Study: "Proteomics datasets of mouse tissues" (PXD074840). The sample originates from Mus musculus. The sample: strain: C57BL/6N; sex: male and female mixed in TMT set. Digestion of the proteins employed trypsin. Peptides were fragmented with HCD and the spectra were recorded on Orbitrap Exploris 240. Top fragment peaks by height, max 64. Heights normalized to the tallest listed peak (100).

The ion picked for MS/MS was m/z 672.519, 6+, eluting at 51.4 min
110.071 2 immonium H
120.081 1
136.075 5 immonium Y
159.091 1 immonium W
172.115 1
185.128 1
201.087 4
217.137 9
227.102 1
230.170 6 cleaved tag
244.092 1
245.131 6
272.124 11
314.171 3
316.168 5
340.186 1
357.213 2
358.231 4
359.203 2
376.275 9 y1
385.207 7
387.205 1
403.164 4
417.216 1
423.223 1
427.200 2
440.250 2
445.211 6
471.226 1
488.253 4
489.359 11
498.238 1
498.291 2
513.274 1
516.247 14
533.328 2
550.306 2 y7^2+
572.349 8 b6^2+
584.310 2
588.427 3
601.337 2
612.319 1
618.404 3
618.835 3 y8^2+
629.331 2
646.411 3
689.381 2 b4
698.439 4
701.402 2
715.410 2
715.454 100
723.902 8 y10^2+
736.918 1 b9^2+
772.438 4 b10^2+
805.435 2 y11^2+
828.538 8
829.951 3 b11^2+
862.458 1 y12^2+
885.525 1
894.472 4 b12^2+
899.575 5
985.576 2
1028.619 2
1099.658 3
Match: (tmt)-WTTAPK(tmt)PTMADELYDQNYPIHSVEDRHK(tmt)
Posterior probability: 0.90
Calculated mass: 4029.0663 Da
Cleavages seen: 12 of 27
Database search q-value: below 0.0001
Organism: Mus musculus
Precursor neutral mass: 4029.070 Da